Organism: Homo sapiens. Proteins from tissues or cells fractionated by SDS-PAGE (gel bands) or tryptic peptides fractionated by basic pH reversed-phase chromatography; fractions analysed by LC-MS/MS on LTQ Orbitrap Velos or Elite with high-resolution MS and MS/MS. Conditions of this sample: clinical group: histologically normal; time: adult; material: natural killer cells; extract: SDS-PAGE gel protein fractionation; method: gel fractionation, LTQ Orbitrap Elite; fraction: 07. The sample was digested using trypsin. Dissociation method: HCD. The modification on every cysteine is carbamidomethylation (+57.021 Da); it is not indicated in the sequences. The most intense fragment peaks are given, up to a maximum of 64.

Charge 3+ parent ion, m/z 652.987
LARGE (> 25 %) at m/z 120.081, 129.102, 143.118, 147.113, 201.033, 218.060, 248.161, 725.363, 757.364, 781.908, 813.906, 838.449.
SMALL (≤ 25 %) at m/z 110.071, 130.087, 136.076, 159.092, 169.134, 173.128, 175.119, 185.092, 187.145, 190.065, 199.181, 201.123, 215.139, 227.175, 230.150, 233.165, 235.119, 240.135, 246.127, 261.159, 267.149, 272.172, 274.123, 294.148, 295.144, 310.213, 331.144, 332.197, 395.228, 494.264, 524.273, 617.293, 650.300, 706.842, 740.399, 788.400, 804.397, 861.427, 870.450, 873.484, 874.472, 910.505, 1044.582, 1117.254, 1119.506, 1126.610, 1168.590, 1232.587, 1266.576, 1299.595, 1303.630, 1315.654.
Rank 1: GCILTLVERM(ox)DEEFTK (confident, 99%)
Modifications: oxidation on M10 | Elemental formula: C83H137N21O29S2 | Theoretical neutral mass: 1955.9333 Da | Share of listed intensity explained: 64% | Measured neutral mass: 1955.939 Da
Fragment assignments:
147.11,y(1)+
248.16,y(2)+
395.23,y(3)+
524.27,y(4)+
1299.60,y(10)+
650.30,y(10)++
706.84,y(11)++
757.36,y(12)++
813.91,y(13)++
870.45,y(14)++
218.06,b(2)+
331.14,b(3)+
129.10,y(1)-H2O+
130.09,y(1)-NH3+
230.15,y(2)-H2O+
725.36,y(12)-CH4SO++
781.91,y(13)-CH4SO++
838.45,y(14)-CH4SO++
190.07,a(2)+
187.15,internal-LT-CO
199.18,internal-IL-CO
215.14,internal-LT
227.18,internal-IL
246.13,internal-CI-CO
274.12,internal-CI
120.08,Imm-F